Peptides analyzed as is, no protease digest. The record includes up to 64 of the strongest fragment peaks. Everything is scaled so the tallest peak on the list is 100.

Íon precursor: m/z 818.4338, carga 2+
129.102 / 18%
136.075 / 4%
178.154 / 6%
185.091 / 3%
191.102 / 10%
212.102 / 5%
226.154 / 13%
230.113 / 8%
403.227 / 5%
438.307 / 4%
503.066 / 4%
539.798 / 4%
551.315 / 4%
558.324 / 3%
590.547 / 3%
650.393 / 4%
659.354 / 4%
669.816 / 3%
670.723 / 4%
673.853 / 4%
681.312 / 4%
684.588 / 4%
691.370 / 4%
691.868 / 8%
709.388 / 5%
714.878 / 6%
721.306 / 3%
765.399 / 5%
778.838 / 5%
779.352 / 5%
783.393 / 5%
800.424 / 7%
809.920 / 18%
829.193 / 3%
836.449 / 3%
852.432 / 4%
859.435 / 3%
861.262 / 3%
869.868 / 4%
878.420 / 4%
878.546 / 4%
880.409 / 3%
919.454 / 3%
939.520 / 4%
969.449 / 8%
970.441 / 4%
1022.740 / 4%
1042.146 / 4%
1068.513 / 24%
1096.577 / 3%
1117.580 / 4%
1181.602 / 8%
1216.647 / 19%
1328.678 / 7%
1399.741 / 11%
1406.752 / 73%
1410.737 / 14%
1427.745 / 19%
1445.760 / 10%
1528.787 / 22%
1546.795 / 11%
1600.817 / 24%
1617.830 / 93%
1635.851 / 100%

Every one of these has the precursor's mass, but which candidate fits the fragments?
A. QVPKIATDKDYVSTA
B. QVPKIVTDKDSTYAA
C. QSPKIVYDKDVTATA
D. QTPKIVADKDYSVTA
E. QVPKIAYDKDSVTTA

D, i.e. QTPKIVADKDYSVTA.

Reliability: 99%
Annotated peaks:
mz,ion
191.102,y2
783.393,y7
969.449,y9
1068.513,y10
1181.602,y11
1406.752,y13
230.113,b2
673.853,b12(2+)
1445.760,b13
1546.795,b14
880.409,y8-H2O
212.102,b2-H2O
551.315,b5-NH3
650.393,b6-NH3
836.449,b8-NH3
539.798,b10-H2O(2+)
1328.678,b12-H2O
1427.745,b13-H2O
714.878,b13-NH3(2+)
1528.787,b14-H2O
765.399,b14-NH3(2+)
809.920,precursor-NH3(2+)
1635.851,precursor
438.307,int(PKIV)
136.075,Y immonium